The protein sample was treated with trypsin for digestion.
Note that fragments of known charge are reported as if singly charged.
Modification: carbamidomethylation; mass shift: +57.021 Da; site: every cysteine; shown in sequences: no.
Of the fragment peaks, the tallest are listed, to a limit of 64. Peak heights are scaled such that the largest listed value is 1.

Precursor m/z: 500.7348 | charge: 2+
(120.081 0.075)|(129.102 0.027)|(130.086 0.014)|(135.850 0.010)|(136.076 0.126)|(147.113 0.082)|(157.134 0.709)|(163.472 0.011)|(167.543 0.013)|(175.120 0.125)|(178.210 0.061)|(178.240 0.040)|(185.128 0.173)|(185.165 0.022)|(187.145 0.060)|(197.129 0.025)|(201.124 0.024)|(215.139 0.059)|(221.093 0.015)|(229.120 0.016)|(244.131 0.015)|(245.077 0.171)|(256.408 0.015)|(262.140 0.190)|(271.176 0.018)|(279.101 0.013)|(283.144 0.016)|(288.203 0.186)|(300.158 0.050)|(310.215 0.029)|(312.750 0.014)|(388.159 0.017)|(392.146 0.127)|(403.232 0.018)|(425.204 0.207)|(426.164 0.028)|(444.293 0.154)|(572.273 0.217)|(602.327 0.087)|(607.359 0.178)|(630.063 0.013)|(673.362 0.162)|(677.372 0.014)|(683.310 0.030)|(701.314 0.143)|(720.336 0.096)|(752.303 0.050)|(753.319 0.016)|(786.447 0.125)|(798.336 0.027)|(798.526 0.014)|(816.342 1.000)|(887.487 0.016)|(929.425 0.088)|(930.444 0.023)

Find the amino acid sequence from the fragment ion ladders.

In neutral form, the 2+ precursor at m/z 500.7348 has a mass of 999.455 Da.

y series (read from the C-terminus; start 19.018, water plus a proton):
y1 147.113: +128.095 = K
y2 262.140: +115.027 = D
y3 425.204: +163.064 = Y
y4 572.273: +147.069 = F
y5 701.314: +129.041 = E
y6 816.342: +115.028 = D
y7 929.425: +113.083 = L/I
Subtract the last y ion from the whole peptide (MH+): 71.04 = A

b ladder (N-terminus first), start = proton (1.007):
b2 185.128: +184.121 = a mass that would fit A + L/I
b3 300.158: +115.030 = D

The spectrum is assigned to ALDEFYDK, calculated mass 999.455 Da. Telling L from I takes more than these masses.

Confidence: very strong, 99%
Peak assignments:
y6+: 816.342
a2+: 157.134
y4+: 572.273
y3+: 425.204
y2+: 262.140
b2+: 185.128
int(DE): 245.077
y5+: 701.314
int(DEF): 392.146
imm(Y): 136.076
y7+: 929.425
y1+: 147.113
imm(F): 120.081
b3+: 300.158
y5-H2O+: 683.310
int(FYD): 426.164
y1-H2O+: 129.102
y6-H2O+: 798.336
int(LD-CO): 201.124
int(LD): 229.120
y2-H2O+: 244.131
y1-NH3+: 130.086